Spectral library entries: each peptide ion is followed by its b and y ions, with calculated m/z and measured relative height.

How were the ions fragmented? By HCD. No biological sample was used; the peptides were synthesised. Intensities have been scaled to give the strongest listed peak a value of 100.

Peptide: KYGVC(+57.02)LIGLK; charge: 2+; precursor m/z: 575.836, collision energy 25
147.113 20 y1
260.197 4 y2
292.166 17 b2
317.218 18 y3
349.187 2 b3
430.302 5 y4
446.241 2 b8++
448.255 7 b4
511.789 10 y9++
543.386 4 y5
608.286 2 b5
703.417 17 y6
721.370 3 b6
802.486 4 y7
834.454 11 b7
859.507 77 y8
891.476 11 b8
1004.560 18 b9
1022.570 100 y9

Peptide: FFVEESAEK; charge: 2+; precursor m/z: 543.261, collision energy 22
147.113 3 y1
276.155 1 y2
295.144 71 b2
347.193 1 y3
394.213 11 b3
396.193 6 y7++
434.225 4 y4
469.727 5 y8++
523.255 3 b4
563.267 9 y5
692.310 35 y6
791.378 100 y7
938.447 10 y8

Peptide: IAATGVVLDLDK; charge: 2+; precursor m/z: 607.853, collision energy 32
147.113 6 y1
185.128 100 b2
256.166 30 b3
262.140 10 y2
357.213 9 b4
375.224 16 y3
414.235 2 b5
480.274 2 y9++
490.251 25 y4
513.303 2 b6
603.335 36 y5
612.372 2 b7
702.403 52 y6
801.472 15 y7
840.483 2 b9
858.493 62 y8
959.541 48 y9
1030.578 67 y10
1101.615 37 y11